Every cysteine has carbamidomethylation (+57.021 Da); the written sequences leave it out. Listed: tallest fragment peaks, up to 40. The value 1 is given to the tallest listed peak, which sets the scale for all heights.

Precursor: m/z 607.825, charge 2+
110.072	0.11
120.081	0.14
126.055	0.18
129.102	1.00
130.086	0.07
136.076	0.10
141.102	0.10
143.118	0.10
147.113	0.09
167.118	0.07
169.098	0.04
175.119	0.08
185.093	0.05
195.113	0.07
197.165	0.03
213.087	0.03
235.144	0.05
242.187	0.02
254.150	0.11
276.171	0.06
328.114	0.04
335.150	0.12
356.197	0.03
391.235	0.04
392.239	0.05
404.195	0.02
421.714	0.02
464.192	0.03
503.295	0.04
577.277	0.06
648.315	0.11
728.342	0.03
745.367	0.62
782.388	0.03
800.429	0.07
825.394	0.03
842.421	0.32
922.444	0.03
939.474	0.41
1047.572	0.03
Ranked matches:
1. FKPPPALECR, very high, 98%
PTMs: only the fixed ones
Formula: C55H87N15O14S
Matched intensity: 51%
Backbone bonds with an ion: 8 of 9
Peak identities:
120.081	imm(F)
141.102	int. PA-CO
167.118	int. PP-CO
169.098	int. PA
175.119	y_1
195.113	int. PP
276.171	b_2
335.150	y_2
356.197	b_3-NH3
421.714	y_7 2+
464.192	y_3
577.277	y_4
648.315	y_5
728.342	y_6-NH3
745.367	y_6
825.394	y_7-NH3
842.421	y_7
922.444	y_8-NH3
939.474	y_8

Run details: Sampled organism(s): Homo sapiens. Peptide fragmentation: HCD.